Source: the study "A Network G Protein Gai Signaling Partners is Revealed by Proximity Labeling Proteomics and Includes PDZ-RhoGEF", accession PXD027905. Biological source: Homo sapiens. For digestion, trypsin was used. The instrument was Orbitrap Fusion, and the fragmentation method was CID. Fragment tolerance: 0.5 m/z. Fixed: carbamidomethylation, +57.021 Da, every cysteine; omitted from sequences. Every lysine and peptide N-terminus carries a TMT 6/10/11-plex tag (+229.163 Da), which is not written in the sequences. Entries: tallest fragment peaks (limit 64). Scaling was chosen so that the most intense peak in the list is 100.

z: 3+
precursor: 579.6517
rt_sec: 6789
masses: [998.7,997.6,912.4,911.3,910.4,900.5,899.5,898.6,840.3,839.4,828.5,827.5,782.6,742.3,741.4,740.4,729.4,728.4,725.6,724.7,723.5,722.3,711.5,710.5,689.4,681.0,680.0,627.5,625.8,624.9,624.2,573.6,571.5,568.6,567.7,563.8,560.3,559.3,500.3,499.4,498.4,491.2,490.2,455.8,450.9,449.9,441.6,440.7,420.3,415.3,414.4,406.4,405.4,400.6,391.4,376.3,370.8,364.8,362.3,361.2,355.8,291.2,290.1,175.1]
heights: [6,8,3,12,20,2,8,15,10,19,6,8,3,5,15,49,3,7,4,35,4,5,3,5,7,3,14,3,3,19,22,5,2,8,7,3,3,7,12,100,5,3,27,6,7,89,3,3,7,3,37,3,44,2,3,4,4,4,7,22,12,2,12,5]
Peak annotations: 175.1 y1 +R, 290.1 y2 +D, 361.2 y3 +A, 490.2 y4 +E, 740.4 y6 +YS, 839.4 y7 +V, 420.3 y7++, 910.4 y8 +A, 455.8 y8++, 627.5 b4, 728.4 b5 +T, 827.5 b6 +V, 414.4 b6++, 898.6 b7 +A, 449.9 b7++, 997.6 b8 +V, 624.2 b10++ +YS, 724.7 b12++ +EA, 559.3 y5-H2O, 722.3 y6-H2O, 710.5 b5-H2O, 680.0 b11-H2O++, 499.4 b8++ or b3, 362.3 y3 isotope, 491.2 y4 isotope, 729.4 b5 isotope, 741.4 y6 isotope, 828.5 b6 isotope, 840.3 y7 isotope, 899.5 b7 isotope, 911.3 y8 isotope, 998.7 b8 isotope
Top hit: LGVQTVAVYSEADR
Match probability: 99%
Runners-up: none found
PTMs: only the fixed ones; Monoisotopic mass: 1735.9308 Da; Bond coverage: 9 of 13; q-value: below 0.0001; Protein match: Methylcrotonoyl-CoA carboxylase subunit alpha, mitochondrial (MCCC1, Q96RQ3); Position in protein: 71-84; Species: Homo sapiens; Precursor neutral mass: 1735.933 Da